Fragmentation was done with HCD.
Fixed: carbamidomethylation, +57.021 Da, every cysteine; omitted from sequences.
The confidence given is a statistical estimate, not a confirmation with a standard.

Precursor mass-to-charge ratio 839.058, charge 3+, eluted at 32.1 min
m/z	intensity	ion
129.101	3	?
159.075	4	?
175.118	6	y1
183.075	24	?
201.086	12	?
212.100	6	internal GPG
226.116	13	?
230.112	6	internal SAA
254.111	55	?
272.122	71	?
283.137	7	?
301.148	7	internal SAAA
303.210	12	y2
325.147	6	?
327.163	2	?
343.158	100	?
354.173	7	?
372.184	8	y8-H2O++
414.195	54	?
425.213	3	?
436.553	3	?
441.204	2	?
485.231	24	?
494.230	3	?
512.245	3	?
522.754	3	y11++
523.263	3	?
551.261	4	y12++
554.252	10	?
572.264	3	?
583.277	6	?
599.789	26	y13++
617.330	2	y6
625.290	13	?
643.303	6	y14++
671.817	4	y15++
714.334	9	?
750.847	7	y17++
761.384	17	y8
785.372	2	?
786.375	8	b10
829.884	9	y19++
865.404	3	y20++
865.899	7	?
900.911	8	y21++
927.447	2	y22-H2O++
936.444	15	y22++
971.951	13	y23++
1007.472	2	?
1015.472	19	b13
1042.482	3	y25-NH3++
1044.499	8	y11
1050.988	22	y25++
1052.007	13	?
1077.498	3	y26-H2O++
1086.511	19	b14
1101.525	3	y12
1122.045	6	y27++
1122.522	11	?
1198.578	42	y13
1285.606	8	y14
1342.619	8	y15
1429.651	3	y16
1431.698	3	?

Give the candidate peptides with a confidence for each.
(+43.01)-ASAAAASAAAASAASGSPGPGEGSAGGEKR
Confidence in the match: very strong, 99%